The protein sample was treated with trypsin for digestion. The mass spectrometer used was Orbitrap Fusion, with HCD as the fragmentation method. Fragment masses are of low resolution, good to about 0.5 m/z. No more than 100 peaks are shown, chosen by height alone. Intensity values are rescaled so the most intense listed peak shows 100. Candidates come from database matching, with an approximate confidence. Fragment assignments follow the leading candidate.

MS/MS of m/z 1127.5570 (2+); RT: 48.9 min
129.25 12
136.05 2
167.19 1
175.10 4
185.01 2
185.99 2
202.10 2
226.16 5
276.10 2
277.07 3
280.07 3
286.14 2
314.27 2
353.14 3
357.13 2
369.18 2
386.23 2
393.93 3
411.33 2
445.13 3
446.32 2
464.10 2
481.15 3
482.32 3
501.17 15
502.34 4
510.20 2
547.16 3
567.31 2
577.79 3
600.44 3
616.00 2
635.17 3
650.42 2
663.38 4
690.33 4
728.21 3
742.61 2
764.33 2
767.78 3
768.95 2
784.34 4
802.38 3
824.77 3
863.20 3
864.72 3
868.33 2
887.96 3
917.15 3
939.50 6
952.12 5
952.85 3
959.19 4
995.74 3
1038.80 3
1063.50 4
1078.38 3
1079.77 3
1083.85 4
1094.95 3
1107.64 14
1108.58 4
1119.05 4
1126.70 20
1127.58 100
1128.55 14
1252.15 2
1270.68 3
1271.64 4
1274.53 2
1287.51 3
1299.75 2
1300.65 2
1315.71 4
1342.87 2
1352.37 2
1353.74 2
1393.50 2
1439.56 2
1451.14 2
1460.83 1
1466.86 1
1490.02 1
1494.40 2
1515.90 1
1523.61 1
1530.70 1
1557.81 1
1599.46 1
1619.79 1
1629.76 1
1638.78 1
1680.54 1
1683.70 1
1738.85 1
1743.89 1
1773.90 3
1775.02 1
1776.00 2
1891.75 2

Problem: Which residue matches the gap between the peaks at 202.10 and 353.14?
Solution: Measured gap 151.04 versus residue mass 150.99: a match to cysteine (C) with trioxidation.

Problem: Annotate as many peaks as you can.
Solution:
y2	276.10
y4	501.17
y5	600.44
y8	939.50
y10	1107.64
y11	1270.68
y16	1773.90
b2	202.10
b3	353.14
b4	481.15
b12	1315.71
y1-H2O	129.25
y3-H2O	386.23
b2-NH3	185.01
b4-NH3	464.10
immonium Y	136.05
y4+i	502.34
y10+i	1108.58
y16+i	1775.02

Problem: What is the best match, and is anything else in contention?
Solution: SNC[Trioxidation]KPSTFAYPAPLEVPKEK [90%]

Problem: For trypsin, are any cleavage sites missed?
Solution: It contains 1, located after K18.